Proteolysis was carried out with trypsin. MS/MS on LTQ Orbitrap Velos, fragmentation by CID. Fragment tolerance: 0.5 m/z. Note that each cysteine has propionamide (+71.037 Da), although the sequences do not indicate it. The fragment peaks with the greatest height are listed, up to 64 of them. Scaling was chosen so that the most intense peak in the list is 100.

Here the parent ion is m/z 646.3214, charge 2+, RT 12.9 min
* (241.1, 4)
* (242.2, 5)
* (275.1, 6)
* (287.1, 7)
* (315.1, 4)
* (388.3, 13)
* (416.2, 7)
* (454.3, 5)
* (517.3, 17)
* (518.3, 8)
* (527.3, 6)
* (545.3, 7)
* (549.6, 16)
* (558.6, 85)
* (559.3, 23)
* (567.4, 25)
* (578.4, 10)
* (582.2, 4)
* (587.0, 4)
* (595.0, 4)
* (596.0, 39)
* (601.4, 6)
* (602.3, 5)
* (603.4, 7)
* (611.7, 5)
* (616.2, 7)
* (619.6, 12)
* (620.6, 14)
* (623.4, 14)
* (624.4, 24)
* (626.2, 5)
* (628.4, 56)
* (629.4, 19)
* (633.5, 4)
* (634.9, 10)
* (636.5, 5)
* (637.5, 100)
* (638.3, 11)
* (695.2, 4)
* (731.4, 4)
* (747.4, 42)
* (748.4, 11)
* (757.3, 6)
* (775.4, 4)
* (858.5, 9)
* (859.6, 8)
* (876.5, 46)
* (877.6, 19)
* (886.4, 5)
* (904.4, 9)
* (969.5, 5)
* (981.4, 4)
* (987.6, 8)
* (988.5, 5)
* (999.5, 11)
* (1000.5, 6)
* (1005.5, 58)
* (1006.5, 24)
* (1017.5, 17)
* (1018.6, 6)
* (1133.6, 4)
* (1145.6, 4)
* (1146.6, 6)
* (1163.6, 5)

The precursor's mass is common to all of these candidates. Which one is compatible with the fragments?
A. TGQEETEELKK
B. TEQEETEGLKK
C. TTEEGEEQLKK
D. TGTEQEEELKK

Choice A (TGQEETEELKK). Matches (b and y ions) = 16 for A, 6 for B, 9 for C and 10 for D.

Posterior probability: 0.99
Fragment matches:
ion	m/z
y(2)	275.1
y(3)	388.3
y(4)	517.3
y(6)	747.4
y(7)	876.5
y(8)	1005.5
y(9)	1133.6
y(9)++	567.4
y(10)++	596.0
b(3)	287.1
b(4)	416.2
b(5)	545.3
b(7)	775.4
b(8)	904.4
b(9)	1017.5
b(10)	1145.6
y(7)-H2O	858.5
y(8)-H2O	987.6
b(5)-H2O	527.3
b(7)-H2O	757.3
b(8)-H2O	886.4
b(9)-H2O	999.5
precursor-H2O++	637.5
y(4) 13C	518.3
y(6) 13C	748.4
y(7) 13C	877.6
y(8) 13C	1006.5
b(9) 13C	1018.6